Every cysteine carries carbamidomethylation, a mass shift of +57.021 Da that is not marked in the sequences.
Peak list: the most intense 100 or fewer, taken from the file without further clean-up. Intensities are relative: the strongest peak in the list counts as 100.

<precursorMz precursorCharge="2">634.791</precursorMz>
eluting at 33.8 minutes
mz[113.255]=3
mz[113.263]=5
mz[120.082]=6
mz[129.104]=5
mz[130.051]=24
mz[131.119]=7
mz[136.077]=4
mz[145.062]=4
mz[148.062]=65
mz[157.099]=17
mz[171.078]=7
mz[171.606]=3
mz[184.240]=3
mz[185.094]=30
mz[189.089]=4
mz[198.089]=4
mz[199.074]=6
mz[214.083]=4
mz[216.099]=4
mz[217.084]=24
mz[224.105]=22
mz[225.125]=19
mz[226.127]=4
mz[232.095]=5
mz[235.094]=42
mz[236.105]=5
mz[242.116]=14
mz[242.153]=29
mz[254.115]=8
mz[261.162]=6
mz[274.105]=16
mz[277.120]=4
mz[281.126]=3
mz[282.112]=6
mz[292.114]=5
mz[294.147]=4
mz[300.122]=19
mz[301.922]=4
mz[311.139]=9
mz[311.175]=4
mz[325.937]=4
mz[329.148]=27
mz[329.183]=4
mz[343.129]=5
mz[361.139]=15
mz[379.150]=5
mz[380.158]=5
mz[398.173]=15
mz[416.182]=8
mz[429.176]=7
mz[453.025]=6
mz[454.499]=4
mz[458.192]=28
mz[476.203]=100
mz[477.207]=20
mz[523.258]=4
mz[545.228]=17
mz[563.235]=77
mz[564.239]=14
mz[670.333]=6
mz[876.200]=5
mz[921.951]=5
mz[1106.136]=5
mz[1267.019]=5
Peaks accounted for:
120.082 → imm F
130.051 → y1-18
145.062 → int. SG
148.062 → y1
157.099 → int. SP-28
171.078 → int. ST-18
185.094 → int. SP
189.089 → int. ST
198.089 → int. QS-18
214.083 → int. SGS-18
216.099 → int. QS
217.084 → y2-18
224.105 → int. PSG-18
225.125 → b2-17
226.127 → b2-17 isotope
232.095 → int. SGS
235.094 → y2
242.116 → int. PSG
242.153 → b2
274.105 → y3-18
277.120 → int. EF
292.114 → y3
311.175 → b3-18
329.148 → int. SPSG
329.183 → b3
361.139 → y4-18
379.150 → y4
458.192 → y5-18
476.203 → y5
477.207 → y5 isotope
545.228 → y6-18
563.235 → y6
564.239 → y6 isotope
Peptide call: LQSTEFSPSGSE
Probability correct: 0.99
Modified residues: none
Theoretical neutral mass: 1267.5568 Da
Share of listed intensity explained: 78%
Bond coverage: 8 of 11
Source protein: Dematin (DMTN, Q08495)
Position in protein: 301-312
Organism: Homo sapiens
Precursor neutral mass: 1267.567 Da

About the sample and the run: Biological source: Homo sapiens. Peptide fragmentation: HCD.